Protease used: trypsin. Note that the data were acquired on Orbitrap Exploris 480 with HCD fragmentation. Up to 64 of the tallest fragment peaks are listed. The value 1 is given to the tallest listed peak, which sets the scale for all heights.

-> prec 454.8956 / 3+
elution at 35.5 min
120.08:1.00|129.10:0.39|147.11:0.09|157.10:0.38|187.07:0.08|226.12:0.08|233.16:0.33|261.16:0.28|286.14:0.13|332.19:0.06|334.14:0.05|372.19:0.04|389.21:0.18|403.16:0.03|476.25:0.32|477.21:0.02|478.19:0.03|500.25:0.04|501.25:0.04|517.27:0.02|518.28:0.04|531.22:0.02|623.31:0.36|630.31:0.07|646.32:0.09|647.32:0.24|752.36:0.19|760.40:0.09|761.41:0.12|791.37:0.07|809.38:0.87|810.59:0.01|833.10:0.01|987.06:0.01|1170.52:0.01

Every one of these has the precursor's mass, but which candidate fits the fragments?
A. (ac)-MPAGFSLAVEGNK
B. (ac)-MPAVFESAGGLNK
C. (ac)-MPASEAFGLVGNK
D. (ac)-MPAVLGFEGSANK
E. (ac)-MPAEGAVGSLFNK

Chosen: D ((ac)-MPAVLGFEGSANK).

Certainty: 95%
Fragment matches: 120.08 [imm(F)], 809.38 [y8], 129.10 [y1-H2O], 476.25 [y5], 261.16 [y2], 752.36 [y7], 147.11 [y1], 187.07 [int EG], 791.37 [y8-H2O], 332.19 [y3], 334.14 [int GFE]